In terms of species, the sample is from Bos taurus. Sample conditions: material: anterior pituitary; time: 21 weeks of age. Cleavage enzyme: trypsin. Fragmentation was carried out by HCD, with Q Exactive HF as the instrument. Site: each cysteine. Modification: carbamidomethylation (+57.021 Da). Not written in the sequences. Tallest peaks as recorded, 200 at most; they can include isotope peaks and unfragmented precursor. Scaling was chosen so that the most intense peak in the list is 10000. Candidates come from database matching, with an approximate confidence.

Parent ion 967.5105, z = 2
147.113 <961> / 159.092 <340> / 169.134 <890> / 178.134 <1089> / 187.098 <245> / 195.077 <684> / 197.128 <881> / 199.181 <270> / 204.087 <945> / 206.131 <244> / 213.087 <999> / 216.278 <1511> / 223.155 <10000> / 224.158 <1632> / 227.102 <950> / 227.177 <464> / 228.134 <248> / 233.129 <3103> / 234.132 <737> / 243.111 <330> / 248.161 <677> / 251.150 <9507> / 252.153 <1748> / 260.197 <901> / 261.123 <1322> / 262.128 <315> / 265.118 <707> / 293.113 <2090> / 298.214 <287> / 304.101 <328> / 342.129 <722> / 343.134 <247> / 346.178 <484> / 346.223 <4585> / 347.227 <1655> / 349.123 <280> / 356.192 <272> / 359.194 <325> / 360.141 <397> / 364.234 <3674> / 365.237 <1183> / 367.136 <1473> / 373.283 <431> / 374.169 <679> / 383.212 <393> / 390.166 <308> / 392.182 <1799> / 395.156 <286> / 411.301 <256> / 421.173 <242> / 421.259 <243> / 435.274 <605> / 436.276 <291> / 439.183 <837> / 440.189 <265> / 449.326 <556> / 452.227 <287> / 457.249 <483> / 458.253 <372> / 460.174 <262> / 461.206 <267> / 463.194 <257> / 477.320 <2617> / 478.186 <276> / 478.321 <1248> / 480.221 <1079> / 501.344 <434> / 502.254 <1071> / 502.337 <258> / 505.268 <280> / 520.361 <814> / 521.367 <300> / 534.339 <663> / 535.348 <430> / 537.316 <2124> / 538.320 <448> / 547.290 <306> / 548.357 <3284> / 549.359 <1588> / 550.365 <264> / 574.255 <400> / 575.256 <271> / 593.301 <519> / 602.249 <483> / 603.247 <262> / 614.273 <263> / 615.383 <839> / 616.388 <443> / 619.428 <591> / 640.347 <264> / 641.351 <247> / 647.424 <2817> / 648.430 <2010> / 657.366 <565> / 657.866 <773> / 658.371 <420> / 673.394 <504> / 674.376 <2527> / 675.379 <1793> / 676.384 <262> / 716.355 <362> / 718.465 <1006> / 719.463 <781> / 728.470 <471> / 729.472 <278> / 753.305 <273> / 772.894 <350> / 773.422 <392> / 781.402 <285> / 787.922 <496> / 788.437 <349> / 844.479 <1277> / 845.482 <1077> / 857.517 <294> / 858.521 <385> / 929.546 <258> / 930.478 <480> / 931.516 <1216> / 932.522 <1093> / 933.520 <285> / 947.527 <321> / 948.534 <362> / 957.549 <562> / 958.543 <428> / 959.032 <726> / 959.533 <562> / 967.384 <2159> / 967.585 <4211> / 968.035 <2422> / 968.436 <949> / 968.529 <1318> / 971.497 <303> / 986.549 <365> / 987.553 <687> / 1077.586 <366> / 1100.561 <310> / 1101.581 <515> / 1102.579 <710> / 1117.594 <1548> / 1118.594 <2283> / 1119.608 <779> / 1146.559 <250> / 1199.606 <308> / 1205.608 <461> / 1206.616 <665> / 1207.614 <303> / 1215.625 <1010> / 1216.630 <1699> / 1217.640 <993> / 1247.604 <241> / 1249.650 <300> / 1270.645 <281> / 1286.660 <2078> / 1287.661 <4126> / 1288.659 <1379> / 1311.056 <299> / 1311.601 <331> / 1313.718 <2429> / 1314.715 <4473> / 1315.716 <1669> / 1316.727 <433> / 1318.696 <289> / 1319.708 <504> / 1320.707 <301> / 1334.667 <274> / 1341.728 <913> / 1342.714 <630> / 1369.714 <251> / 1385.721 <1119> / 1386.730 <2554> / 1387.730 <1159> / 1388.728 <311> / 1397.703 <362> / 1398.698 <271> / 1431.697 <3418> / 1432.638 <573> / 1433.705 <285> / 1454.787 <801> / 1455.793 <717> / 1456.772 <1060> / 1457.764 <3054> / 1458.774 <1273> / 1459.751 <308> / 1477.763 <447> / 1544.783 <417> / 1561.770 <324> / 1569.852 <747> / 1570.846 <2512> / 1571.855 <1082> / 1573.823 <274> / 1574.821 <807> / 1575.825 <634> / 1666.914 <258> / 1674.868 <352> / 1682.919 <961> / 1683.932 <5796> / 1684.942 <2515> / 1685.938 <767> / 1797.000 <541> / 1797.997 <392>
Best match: NIHLWDPENSLLQNLK
Certainty: 55%
Could also be: NIHLDWPENSLLQNLK - 5%; anything else - 40%
The peaks leave doubt about the order of one residue pair.
Observed mass: 1933.006 Da
Assigned peaks for the leading candidate: 147.113: y1, 260.197: y2, 615.383: y5, 728.470: y6, 929.546: y8, 1270.645: y11, 1456.772: y12, 1569.852: y13, 228.134: b2, 159.092: imm W, 616.388: y5 13C, 729.472: y6 13C
Likely co-fragmented peptide: HILLAVANDEELNQLLK, 2+, precursor 967.04. Ions: 251.150: b2, 364.234: b3, 373.283: y3, 477.320: b4, 501.344: y4, 548.357: b5, 647.424: b6, 718.465: b7, 857.517: y7, 947.527: b9, 986.549: y8, 1101.581: y9, 1215.625: y10, 1286.660: y11, 1318.696: b12